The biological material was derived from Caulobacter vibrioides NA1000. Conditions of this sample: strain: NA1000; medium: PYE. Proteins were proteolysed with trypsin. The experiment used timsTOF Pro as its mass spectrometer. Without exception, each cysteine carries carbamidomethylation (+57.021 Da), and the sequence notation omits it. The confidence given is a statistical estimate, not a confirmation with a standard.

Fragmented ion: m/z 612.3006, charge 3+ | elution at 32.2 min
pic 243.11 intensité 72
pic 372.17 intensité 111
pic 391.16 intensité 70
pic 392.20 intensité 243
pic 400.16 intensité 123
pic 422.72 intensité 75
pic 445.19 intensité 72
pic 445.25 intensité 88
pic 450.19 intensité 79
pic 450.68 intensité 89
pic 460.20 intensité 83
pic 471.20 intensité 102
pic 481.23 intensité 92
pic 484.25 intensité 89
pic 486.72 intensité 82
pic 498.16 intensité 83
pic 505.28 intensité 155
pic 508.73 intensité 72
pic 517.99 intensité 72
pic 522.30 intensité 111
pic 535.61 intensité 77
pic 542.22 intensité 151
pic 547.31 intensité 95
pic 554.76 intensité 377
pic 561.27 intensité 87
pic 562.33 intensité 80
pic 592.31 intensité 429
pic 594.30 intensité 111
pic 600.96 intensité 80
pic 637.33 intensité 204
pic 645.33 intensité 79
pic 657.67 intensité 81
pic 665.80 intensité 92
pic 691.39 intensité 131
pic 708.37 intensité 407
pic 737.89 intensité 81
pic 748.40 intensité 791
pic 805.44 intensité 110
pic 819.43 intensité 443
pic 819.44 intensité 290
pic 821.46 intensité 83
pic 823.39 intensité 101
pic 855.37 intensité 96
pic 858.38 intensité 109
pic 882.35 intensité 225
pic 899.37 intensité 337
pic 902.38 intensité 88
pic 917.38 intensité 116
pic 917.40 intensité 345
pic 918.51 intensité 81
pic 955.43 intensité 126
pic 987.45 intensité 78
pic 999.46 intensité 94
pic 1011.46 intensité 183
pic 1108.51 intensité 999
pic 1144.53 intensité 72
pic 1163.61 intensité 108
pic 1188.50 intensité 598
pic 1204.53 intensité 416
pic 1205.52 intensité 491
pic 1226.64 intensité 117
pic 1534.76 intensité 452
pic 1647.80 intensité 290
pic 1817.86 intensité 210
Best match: WNAYHGSTVAGVSLGGMK, near certain
PTMs: none
Molecular formula: C81H123N23O24S
Protein match: Acetyl ornithine aminotransferase (CCNA_03233, A0A0H3CBV1)
Ions assigned: [(372.17, "b3"), (392.20, "y4"), (400.16, "b7-17^2"), (450.19, "b8-18^2"), (450.68, "b8-17^2"), (505.28, "y5"), (508.73, "b9^2"), (592.31, "y6"), (665.80, "b13^2"), (691.39, "y7"), (748.40, "y8"), (819.44, "y9"), (899.37, "b8-18"), (917.38, "b8"), (918.51, "y10"), (1144.53, "b11"), (1163.61, "y13"), (1534.76, "y16")]
Probable second peptide in the scan: NPGMDADLFSR (2+), giving y4 522.30, y5 637.33, y6 708.37, y7 823.39, y9 1011.46, y10 1108.51